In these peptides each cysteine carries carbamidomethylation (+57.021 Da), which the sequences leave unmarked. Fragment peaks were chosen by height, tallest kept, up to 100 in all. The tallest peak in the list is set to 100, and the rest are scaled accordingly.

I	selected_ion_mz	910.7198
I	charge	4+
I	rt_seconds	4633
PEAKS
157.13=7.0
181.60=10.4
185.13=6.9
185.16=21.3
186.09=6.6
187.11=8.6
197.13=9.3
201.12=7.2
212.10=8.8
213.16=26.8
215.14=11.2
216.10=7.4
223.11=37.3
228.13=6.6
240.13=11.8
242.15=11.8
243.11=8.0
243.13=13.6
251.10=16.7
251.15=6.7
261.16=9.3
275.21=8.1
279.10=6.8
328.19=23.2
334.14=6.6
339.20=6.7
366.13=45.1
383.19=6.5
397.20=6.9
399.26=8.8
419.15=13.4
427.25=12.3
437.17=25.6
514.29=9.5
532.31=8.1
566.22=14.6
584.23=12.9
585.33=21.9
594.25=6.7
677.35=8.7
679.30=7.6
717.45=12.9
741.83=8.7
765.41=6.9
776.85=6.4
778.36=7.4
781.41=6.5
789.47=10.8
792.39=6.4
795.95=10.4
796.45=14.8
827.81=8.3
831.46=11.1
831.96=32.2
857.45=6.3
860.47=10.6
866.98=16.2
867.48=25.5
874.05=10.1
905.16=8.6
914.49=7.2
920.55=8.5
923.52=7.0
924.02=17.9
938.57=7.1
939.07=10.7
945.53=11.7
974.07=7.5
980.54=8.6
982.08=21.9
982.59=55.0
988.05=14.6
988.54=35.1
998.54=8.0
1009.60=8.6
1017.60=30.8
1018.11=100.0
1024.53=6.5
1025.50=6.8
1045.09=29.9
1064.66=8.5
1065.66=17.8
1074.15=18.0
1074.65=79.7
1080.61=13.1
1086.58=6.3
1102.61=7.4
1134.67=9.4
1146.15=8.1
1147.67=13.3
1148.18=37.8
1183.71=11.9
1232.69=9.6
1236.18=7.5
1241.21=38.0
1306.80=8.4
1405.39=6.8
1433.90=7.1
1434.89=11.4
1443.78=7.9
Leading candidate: LVDVSYGGENGFNQAIELAAESLQN(deam)VKFIQEKK
Chance of being right: 0.75
Also possible: LVDVSYGGENGFNQAIELAAESLQ(deam)NVKFIQEKK (0.15)
The fragments leave the site open.
Taxon: Drosophila melanogaster; Measured neutral mass: 3638.850 Da
Ion assignments under the best match: a2 at 185.16, b2 at 213.16, y2 at 275.21, b3 at 328.19, a4 at 399.26, b4 at 427.25, b5 at 514.29, y4 at 532.31, b6 at 677.35, y13 2+ at 796.45, y14 2+ at 831.96, y15 2+ at 867.48, y7 at 920.55, y16 2+ at 924.02, y17 2+ at 988.54, y18 2+ at 1045.09, y19 2+ at 1080.61, y9 at 1134.67

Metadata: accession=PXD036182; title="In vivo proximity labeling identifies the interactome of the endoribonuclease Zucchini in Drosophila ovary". The sample comes from Drosophila melanogaster. The sample: material: ovary; genotype: transgenic Zucchini-TurboID; treatment: bait: Zucchini-TurboID; extract: streptavidin-enriched biotinylated peptides. Proteolytic enzyme: trypsin. Fragmentation by HCD; spectra measured on Orbitrap Eclipse.